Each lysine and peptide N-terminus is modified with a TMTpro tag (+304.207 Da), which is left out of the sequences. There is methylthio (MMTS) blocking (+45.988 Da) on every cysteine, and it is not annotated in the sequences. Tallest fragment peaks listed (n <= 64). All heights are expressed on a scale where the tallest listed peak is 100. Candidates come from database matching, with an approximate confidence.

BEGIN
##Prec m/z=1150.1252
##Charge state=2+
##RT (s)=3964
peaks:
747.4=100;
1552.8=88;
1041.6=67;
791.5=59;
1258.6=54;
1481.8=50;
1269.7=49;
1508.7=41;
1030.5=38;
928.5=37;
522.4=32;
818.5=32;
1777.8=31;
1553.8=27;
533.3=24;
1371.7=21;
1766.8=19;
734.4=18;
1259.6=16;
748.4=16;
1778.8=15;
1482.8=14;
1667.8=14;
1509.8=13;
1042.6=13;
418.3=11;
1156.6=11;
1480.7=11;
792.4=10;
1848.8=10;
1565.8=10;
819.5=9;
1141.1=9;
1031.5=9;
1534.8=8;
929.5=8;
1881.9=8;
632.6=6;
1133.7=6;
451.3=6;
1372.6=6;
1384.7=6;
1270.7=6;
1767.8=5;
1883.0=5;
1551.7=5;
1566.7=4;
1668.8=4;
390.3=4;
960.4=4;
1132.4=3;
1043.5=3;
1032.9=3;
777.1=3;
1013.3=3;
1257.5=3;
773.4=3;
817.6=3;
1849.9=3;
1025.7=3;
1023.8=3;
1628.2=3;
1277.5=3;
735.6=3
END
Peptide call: IDVDAPDIDIHGPDAK - almost certain, 99%
Modified residues: only the fixed ones
Chemical formula: C89[13C]14H165N21[15N]4O33
Theoretical neutral mass: 2298.2353 Da
Explained intensity: 96%
Bonds covered: 14 of 15
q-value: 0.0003
Protein: Neuroblast differentiation-associated protein AHNAK (AHNAK, Q09666)
Species: Homo sapiens
Precursor neutral mass: 2298.236 Da
Ion assignments:
- y1+, 451.3
- y2+, 522.4
- y4+, 734.4
- y5+, 791.5
- y6+, 928.5
- y7+, 1041.6
- y8+, 1156.6
- y9+, 1269.7
- y10+, 1384.7
- y11+, 1481.8
- y12+, 1552.8
- y12++, 777.1
- y13+, 1667.8
- y14+, 1766.8
- y15+, 1881.9
- b1+, 418.3
- b2+, 533.3
- b3+, 632.6
- b4+, 747.4
- b5+, 818.5
- b7+, 1030.5
- b9+, 1258.6
- b10+, 1371.7
- b11+, 1508.7
- b12+, 1565.8
- b14+, 1777.8
- b15+, 1848.8
- y5-H2O+, 773.4
- y12-H2O+, 1534.8
- a1+, 390.3
- a11+, 1480.7
- precursor-H2O++, 1141.1
- b4+ isotope, 748.4
- y5+ isotope, 792.4
- b5+ isotope, 819.5
- y6+ isotope, 929.5
- b7+ isotope, 1031.5
- y7+ isotope, 1042.6
- b9+ isotope, 1259.6
- y9+ isotope, 1270.7
- b10+ isotope, 1372.6
- y11+ isotope, 1482.8
- b11+ isotope, 1509.8
- y12+ isotope, 1553.8
- b12+ isotope, 1566.7
- y13+ isotope, 1668.8
- y14+ isotope, 1767.8
- b14+ isotope, 1778.8
- b15+ isotope, 1849.9
- y15+ isotope, 1883.0

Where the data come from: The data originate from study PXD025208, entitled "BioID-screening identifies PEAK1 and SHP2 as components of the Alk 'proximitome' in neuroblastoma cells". The sample comes from Homo sapiens. Sample conditions: strain: neuroblastoma cell line expressing inducible ALK-BirA*; material: cells; extract: streptavidin pull-down of biotinylated proteins. The peptides result from digestion with trypsin. Run on Orbitrap Fusion Lumos, fragmented with CID. Fragment tolerance: 0.5 m/z.